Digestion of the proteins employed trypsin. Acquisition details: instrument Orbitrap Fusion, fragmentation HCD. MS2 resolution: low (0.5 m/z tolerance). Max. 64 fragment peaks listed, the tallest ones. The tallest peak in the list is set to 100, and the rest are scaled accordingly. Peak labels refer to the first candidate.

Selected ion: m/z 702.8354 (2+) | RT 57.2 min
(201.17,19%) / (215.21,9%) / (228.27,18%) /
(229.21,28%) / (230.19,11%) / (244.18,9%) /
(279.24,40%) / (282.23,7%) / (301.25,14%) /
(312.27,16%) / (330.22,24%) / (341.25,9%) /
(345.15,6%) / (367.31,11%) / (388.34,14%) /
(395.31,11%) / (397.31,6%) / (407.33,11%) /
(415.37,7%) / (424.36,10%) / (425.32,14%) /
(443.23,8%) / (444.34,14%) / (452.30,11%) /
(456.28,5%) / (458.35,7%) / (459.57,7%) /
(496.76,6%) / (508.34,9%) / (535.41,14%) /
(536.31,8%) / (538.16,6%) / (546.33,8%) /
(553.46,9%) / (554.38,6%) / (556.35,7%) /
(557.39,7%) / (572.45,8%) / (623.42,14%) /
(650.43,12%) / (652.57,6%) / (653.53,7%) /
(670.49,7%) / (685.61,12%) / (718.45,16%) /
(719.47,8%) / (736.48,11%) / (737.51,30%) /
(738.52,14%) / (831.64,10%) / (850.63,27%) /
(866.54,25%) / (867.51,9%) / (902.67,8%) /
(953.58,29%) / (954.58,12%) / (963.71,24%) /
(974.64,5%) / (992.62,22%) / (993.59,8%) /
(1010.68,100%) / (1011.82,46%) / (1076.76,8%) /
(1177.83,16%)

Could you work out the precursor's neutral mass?
Multiplying (m/z − 1.00728) by 2 gives a neutral mass of 1403.656 Da.

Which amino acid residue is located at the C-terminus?
Residue: lysine (K).

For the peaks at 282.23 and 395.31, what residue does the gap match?
The residue mass of leucine or isoleucine (L/I) is 113.08, which matches the gap of 113.08.

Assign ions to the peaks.
- 244.18: y2
- 301.25: y3
- 388.34: y4
- 535.41: y5
- 650.43: y6
- 737.51: y7
- 866.54: y8
- 953.58: y9
- 1010.68: y10
- 282.23: b3
- 395.31: b4
- 452.30: b5
- 367.31: a4
- 424.36: a5
- 738.52: y7 iso1
- 867.51: y8 iso1
- 954.58: y9 iso1
- 1011.82: y10 iso1

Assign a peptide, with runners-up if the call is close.
1) [Gln->pyro-Glu]-QGLLGSESDFSGPK [0.99]

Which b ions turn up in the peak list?
b3, b4 and b5.

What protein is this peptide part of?
Probable alpha,alpha-trehalose-phosphate synthase [UDP-forming] 7 (TPS7, Q9LMI0), residues 453 to 466.

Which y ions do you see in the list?
y2, y3, y4, y5, y6, y7, y8, y9 and y10.

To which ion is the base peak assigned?
Peak at m/z 1010.68, assigned y10: the last 10 residues (GSESDFSGPK), charge 1+.